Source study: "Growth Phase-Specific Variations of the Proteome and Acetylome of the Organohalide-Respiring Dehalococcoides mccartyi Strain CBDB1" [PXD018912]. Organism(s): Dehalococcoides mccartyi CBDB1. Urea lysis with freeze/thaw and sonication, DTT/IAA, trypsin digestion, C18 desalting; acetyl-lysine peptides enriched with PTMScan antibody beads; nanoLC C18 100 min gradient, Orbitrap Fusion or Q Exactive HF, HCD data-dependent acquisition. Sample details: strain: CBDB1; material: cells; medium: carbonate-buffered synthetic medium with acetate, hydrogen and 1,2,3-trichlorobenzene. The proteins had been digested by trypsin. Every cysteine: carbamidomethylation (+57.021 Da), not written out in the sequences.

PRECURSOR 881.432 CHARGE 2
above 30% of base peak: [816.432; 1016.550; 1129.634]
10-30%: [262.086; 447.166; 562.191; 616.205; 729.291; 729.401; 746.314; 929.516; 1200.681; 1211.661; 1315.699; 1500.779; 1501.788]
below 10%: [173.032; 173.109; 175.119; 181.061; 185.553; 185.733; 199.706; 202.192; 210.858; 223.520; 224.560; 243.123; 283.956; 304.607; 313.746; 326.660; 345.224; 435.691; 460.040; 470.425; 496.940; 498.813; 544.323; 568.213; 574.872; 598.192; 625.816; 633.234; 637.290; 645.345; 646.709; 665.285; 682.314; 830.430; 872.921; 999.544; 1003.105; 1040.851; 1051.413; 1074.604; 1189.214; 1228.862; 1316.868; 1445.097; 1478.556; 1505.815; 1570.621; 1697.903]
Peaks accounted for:
m/z 175.119: y1 +R
m/z 345.224: y3 +GI
m/z 544.323: y5 +QA
m/z 729.401: y7 +GQ
m/z 816.432: y8 +S
m/z 929.516: y9 +L
m/z 1016.550: y10 +S
m/z 1129.634: y11 +I
m/z 1200.681: y12 +A
m/z 1315.699: y13 +D
m/z 1500.779: y15 +GQ
m/z 262.086: b2 +NM(ox)
m/z 447.166: b4 +GQ
m/z 562.191: b5 +D
m/z 633.234: b6 +A
m/z 746.314: b7 +I
m/z 616.205: b6-NH3
m/z 682.314: b7-CH4SO
m/z 729.291: b7-NH3
m/z 872.921: parent-NH3^2
m/z 1501.788: y15+i
Best hit: NM(ox)GQDAISLSGQQAGIR
Confidence: confident
Other contenders: none
Modified residues: oxidation on M2
Bond coverage: 11 of 16
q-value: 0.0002
Source protein: Aspartokinase (metL, A0A916P092)
Neutral mass: 1760.849 Da
Order not shown by the fragments: N1-M2, G3-Q4, G11-Q12, Q13-A14, G15-I16